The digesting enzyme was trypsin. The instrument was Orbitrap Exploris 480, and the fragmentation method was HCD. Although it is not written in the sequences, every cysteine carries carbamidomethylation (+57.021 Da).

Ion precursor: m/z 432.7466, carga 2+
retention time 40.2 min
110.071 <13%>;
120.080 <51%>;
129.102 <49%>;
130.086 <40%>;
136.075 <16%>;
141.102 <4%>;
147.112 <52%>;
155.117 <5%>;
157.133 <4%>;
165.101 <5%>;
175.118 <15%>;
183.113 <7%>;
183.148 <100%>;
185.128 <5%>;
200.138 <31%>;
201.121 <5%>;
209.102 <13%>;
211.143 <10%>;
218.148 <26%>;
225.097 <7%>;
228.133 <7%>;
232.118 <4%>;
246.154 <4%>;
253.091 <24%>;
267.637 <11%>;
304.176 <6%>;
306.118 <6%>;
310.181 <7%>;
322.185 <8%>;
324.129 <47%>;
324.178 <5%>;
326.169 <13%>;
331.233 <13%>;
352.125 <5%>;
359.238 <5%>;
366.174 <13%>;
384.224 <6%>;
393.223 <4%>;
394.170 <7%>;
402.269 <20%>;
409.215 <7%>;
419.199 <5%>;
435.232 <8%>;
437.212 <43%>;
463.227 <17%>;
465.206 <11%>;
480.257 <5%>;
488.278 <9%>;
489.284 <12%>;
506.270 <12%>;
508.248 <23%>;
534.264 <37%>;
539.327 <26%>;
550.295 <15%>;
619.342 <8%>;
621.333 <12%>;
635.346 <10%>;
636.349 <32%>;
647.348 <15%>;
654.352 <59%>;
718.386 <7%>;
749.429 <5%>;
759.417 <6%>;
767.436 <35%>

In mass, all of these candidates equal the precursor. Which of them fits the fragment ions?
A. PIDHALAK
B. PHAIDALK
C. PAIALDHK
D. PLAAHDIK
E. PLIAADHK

A - PIDHALAK. Number of matched b and y ions: 17 for A, 7 for B, 4 for C, 6 for D and 6 for E.

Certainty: 99%
Assignments:
ion	m/z
a2	183.148
y6	654.352
y1	147.112
y1-H2O	129.102
int(DHA)	324.129
int(IDHA)	437.212
y1-NH3	130.086
b5	534.264
y7	767.436
y6-H2O	636.349
y2-H2O	200.138
y2	218.148
y5	539.327
int(DH)	253.091
y4	402.269
b4	463.227
b6	647.348
b3	326.169
int(IDH)	366.174
immonium H	110.071
y3	331.233
int(HA)	209.102
a5	506.270
b5^2	267.637
b2	211.143
int(HAL)	322.185
a4	435.232
int(DH-CO)	225.097
b7	718.386
y7^2	384.224
b6^2	324.178
int(AL)	185.128
y2-NH3	201.121
y7-H2O	749.429
int(AL-CO)	157.133
int(HALA)	393.223
b4^2	232.118